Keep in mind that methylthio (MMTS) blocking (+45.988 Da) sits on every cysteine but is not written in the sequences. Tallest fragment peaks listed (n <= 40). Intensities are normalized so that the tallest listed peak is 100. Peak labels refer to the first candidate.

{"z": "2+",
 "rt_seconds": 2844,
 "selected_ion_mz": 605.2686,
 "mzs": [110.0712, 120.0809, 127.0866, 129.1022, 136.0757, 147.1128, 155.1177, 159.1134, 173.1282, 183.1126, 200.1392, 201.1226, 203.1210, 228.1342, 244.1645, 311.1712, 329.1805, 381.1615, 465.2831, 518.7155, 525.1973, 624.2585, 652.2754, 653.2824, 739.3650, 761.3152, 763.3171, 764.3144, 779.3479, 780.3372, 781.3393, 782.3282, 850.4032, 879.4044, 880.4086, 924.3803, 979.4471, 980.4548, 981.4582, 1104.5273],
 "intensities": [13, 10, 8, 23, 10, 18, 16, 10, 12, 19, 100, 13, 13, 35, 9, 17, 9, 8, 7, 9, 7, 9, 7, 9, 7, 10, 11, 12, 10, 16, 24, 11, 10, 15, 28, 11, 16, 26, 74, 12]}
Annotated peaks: 525.20: y4 | 624.26: y5 | 761.32: y6 | 381.16: y6 2+ | 924.38: y7 | 110.07: immonium H | 136.08: immonium Y
Assignment: VWYHVCSNR
Probability: 90%
Modifications: only the fixed ones; Calculated mass: 1208.5219 Da; Mass error: +0.6 ppm; Share of listed intensity explained: 10%; Cleavages seen: 4 of 8; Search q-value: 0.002; Protein match: ATP-dependent RNA helicase DDX1 (Ddx1, Q641Y8); Organism: Rattus norvegicus; Order taken from the database: V1-W2, C6-R9

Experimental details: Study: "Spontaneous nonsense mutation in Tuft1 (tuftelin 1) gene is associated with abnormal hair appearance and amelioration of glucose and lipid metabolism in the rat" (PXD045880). Taxon: Rattus norvegicus. The sample: strain: BXH6 recombinant inbred; material: liver; genotype: wild type. The digestion used trypsin. MS instrument: Orbitrap Exploris 480 | fragmentation: HCD.